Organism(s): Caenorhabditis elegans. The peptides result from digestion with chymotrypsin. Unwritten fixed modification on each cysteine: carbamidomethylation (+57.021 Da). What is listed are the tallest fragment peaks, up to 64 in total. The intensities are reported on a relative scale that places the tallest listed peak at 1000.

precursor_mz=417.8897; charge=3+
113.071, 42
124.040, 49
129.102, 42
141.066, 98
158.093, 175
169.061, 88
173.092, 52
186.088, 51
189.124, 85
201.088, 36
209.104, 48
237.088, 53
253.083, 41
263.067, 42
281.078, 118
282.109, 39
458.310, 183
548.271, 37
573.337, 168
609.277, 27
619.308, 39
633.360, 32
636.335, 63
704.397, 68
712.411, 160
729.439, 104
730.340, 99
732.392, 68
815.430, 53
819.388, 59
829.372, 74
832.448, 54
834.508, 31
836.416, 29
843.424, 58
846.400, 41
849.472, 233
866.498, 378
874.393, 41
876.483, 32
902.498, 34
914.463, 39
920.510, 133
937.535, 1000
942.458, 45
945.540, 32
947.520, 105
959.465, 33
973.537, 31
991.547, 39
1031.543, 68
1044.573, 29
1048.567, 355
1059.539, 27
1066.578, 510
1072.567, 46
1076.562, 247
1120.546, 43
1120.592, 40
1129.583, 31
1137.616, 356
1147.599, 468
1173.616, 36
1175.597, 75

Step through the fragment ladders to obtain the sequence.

Precursor: m/z 417.8897; charge: 3+; neutral mass: 1250.647 Da.

y ions: C-terminus first, starting mass water plus a proton (19.018):
y2 189.124: +170.106 = tentatively A + V, or G + L/I, order unknown
y4 458.310: +269.186 = tentatively L/I + R, order unknown
y5 573.337: +115.027 = D
y6 729.439: +156.102 = R
y7 866.498: +137.059 = H
y8 937.535: +71.037 = A
y9 1066.578: +129.043 = E
y10 1137.616: +71.038 = A
Gap from the last y ion to MH+: 114.04 = N

The steps fix NAEAHRD[269.186][170.106], where a mass stands for residues that they leave open.

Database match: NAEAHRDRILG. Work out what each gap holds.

- RI: calculated 269.185, observed 269.186
- LG: calculated 170.106, observed 170.106
The peptide's calculated mass is 1250.648 Da.

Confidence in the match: very strong
Annotation: 189.12 (y2), 458.31 (y4), 573.34 (y5), 729.44 (y6), 866.50 (y7), 937.54 (y8), 1066.58 (y9), 1137.62 (y10), 186.09 (b2), 712.41 (y6-NH3), 849.47 (y7-NH3), 920.51 (y8-NH3), 1048.57 (y9-H2O), 1120.59 (y10-NH3), 169.06 (b2-NH3), 158.09 (a2), 173.09 (internal AE-CO), 201.09 (internal AE), 209.10 (internal AH)